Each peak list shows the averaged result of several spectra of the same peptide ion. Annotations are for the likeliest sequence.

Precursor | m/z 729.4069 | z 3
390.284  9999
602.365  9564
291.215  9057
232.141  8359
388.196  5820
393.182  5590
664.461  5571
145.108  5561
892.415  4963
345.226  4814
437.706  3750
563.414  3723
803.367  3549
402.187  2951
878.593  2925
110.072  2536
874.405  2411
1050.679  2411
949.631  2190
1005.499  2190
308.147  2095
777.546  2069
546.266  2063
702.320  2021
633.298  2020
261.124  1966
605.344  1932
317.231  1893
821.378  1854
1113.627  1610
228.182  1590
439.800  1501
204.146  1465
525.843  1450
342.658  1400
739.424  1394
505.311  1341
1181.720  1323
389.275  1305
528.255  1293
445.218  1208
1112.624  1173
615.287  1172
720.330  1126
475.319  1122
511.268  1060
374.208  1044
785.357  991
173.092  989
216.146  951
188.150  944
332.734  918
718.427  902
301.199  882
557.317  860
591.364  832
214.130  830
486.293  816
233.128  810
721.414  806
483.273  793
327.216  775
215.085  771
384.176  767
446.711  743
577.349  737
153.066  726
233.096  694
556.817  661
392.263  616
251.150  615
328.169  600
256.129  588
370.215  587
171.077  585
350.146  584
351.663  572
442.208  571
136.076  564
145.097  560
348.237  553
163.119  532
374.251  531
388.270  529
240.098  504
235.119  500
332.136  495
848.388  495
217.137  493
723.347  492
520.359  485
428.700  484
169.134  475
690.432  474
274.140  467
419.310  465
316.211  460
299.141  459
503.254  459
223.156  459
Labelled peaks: 145.10 -> int(TA-CO) | 145.11 -> cleaved tag | 173.09 -> int(TA) | 188.15 -> a1 | 215.09 -> int(MT-H2O) | 216.15 -> b1 | 233.10 -> int(MT) | 256.13 -> int(TAT-H2O) | 274.14 -> int(TAT) | 291.22 -> y1 | 332.73 -> y3²⁺ | 374.25 -> int(TK[iTRAQ4plex]) | 388.20 -> b3 | 389.28 -> y4²⁺ | 439.80 -> y5²⁺ | 445.22 -> b4 | 475.32 -> y6²⁺ | 525.84 -> y7²⁺ | 528.26 -> b5-H2O | 546.27 -> b5 | 563.41 -> y2 | 591.36 -> y8²⁺ | 615.29 -> b6-H2O | 633.30 -> b6 | 664.46 -> y3 | 702.32 -> b7-H2O | 720.33 -> b7 | 777.55 -> y4 | 803.37 -> b8-H2O | 821.38 -> b8 | 874.41 -> b9-H2O | 878.59 -> y5 | 892.42 -> b9 | 949.63 -> y6 | 1005.50 -> b10 | 1050.68 -> y7 | 1181.72 -> y8
Top candidate: [iTRAQ4plex]-AGDGTSSTALMTATITK[iTRAQ4plex]K[iTRAQ4plex] [almost certain]
Modifications: an iTRAQ 4-plex tag on the N-terminus, an iTRAQ 4-plex tag on K17 and an iTRAQ 4-plex tag on K18; Elemental formula: C84[13C]9H164N23[15N]3O31S; Calculated monoisotopic mass: 2185.1990 Da; Intensity explained: 46%

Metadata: This sample is of Plasmodium falciparum origin. The peptide ions were fragmented by HCD.